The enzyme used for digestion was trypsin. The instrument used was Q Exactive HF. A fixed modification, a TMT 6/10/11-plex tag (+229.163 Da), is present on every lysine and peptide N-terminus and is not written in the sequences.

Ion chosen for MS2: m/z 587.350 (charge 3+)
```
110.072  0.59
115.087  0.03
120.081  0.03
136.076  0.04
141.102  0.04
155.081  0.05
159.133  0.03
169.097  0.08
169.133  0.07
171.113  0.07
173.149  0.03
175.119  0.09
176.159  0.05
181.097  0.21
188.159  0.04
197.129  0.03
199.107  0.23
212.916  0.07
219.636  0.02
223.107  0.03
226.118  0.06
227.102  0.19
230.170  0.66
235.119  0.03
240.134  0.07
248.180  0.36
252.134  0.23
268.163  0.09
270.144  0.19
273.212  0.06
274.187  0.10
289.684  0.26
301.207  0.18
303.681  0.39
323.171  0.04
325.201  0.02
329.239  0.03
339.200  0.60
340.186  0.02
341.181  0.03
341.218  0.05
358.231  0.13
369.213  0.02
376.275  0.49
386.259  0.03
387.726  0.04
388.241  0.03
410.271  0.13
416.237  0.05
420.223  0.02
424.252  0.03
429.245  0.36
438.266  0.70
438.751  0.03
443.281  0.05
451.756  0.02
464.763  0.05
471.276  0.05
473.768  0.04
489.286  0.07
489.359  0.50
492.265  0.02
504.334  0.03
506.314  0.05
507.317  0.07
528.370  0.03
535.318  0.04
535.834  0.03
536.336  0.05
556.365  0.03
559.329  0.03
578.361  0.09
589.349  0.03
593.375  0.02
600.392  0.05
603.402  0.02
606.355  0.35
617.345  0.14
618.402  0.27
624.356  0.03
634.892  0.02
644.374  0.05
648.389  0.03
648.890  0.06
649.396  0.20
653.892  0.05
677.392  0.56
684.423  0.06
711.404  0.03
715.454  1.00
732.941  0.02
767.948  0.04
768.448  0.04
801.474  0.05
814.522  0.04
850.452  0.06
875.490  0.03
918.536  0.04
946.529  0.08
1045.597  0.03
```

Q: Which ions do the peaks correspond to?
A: 376.275 (y1 +K), 489.359 (y2 +L), 618.402 (y3 +E), 715.454 (y4 +P), 358.231 (y4(2+)), 814.522 (y5 +V), 443.281 (y6(2+) +A), 301.207 (b1 +A), 438.266 (b2 +H), 219.636 (b2(2+)), 535.318 (b3 +P), 268.163 (b3(2+)), 606.355 (b4 +A), 303.681 (b4(2+)), 677.392 (b5 +A), 339.200 (b5(2+)), 387.726 (b6(2+) +P), 875.490 (b7 +T), 946.529 (b8 +A), 473.768 (b8(2+)), 1045.597 (b9 +V), 600.392 (y3-H2O), 429.245 (b7-H2O(2+)), 464.763 (b8-H2O(2+)), 273.212 (a1), 410.271 (a2), 578.361 (a4), 649.396 (a5), 918.536 (a8), 141.102 (PA-CO internal), 169.097 (PA internal), 169.133 (VP-CO internal), 171.113 (AV internal), 181.097 (PT-H2O internal), 197.129 (VP internal), 199.107 (PT internal), 227.102 (PE internal), 235.119 (HP internal), 240.134 (PAA internal), 252.134 (APT-H2O internal), 270.144 (APT internal), 340.186 (PEL internal), 341.181 (AAPT internal), 369.213 (PTAV internal), 110.072 (immonium H), 230.170 (intact tag)

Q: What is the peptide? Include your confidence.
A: AHPAAPTAVPELK
Reliability: 99%
Lower-ranked matches: none close